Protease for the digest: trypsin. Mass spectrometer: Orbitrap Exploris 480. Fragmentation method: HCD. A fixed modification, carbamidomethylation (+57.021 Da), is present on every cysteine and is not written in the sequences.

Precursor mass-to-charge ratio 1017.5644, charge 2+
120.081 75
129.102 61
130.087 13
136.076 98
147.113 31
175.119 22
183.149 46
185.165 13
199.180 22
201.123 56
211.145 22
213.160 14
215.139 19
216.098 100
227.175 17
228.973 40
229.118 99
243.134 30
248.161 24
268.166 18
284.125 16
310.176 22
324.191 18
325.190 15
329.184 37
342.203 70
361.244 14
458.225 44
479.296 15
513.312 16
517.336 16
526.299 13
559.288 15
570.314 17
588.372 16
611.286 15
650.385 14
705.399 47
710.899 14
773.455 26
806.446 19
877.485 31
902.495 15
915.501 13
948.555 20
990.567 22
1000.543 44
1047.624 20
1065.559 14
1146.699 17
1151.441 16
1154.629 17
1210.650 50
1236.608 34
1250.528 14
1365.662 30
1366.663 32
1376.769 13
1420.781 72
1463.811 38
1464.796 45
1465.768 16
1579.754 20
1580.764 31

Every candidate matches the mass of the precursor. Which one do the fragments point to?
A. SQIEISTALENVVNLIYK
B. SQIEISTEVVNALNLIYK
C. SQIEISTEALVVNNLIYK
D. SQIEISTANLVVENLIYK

Candidate B. How many b and y ions match? 8 for A, 11 for B, 9 for C and 8 for D.

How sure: 0.99
Peak identities:
| m/z | ion |
|---|---|
| 147.113 | y1 |
| 310.176 | y2 |
| 650.385 | y5 |
| 948.555 | y8 |
| 1047.624 | y9 |
| 1146.699 | y10 |
| 1376.769 | y12 |
| 1463.811 | y13 |
| 216.098 | b2 |
| 329.184 | b3 |
| 458.225 | b4 |
| 129.102 | y1-H2O |
| 130.087 | y1-NH3 |
| 136.076 | imm. Y |